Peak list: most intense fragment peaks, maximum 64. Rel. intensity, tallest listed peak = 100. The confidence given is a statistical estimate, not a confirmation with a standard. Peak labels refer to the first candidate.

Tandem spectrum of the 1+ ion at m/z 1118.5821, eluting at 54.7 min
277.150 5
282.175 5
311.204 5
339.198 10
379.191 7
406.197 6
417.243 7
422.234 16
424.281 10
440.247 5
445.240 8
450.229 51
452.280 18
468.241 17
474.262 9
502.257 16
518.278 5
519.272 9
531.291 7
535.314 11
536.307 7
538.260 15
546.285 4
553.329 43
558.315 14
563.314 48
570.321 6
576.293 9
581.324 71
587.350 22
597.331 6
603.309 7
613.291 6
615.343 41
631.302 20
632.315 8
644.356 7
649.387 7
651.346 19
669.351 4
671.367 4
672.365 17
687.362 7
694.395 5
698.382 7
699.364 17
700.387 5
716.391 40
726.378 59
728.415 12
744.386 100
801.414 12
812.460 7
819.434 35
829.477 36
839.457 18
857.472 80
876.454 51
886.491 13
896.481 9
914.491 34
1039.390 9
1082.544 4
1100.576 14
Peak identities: y4 = 538.260, y5 +L = 651.346, y7 +PA = 819.434, y8 +G = 876.454, b5 = 468.241, b6 +L = 581.324, b7 +Y = 744.386, b8 +L = 857.472, b9 +G = 914.491, b5-H2O = 450.229, b6-H2O = 563.314, b7-H2O = 726.378, b8-H2O = 839.457, b9-H2O = 896.481, a5 = 440.247, a6 = 553.329, a7 = 716.391, a8 = 829.477, a9 = 886.491, precursor-H2O = 1100.576, int LY = 277.150, int PAL = 282.175, int LGPA = 339.198, int PALY = 445.240, int PALYLG = 615.343
Peptide: ELGPALYLGW (0.99)
PTMs: none; Taxon: Homo sapiens

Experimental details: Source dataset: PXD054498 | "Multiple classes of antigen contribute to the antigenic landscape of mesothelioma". The sample under study is from Homo sapiens. Recorded for this sample: material: pleural effusion cells; clinical group: epithelioid malignant pleural mesothelioma; extract: HLA class I peptides (W6/32 immunoprecipitation). The spectra come from peptides that were not subjected to protease digestion. The peptides were measured on Bruker Daltonics timsTOF series.